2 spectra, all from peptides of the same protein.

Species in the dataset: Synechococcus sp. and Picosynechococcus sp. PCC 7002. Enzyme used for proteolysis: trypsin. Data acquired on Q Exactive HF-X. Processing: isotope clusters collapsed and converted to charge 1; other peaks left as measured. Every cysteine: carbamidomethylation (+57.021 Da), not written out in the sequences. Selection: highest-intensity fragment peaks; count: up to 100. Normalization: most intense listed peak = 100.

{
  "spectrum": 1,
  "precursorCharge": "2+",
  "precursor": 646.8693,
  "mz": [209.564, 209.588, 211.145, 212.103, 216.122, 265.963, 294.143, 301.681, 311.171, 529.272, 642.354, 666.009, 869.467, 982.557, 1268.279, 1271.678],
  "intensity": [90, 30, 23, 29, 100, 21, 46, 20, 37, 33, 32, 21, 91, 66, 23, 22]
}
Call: NPVINLLPEQR
Reliability: almost certain, 99%
Marked peaks:
ion	m/z
internal LP	211.145
b2	212.103
b3-NH3	294.143
b3	311.171
y4	529.272
y5	642.354
y8	982.557

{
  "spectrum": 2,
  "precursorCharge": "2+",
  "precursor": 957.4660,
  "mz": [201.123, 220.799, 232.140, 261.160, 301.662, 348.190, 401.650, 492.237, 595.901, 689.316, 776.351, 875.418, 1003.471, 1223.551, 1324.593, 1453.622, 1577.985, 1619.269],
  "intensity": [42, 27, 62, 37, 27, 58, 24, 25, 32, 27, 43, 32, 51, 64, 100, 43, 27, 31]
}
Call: SLFLETGYQVSGTSPDGR
Reliability: almost certain, 99%
Marked peaks:
ion	m/z
b2	201.123
y2	232.140
internal LF	261.160
b3	348.190
y7	689.316
y8	776.351
y9	875.418
y10	1003.471
y12	1223.551
y13	1324.593
y14	1453.622

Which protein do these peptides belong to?
CTP synthase (pyrG, B1XMC5, Picosynechococcus sp.).

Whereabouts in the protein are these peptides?
NPVINLLPEQR (412-422), SLFLETGYQVSGTSPDGR (471-488).

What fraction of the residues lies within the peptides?
Together they cover 29 out of 552 residues (5%).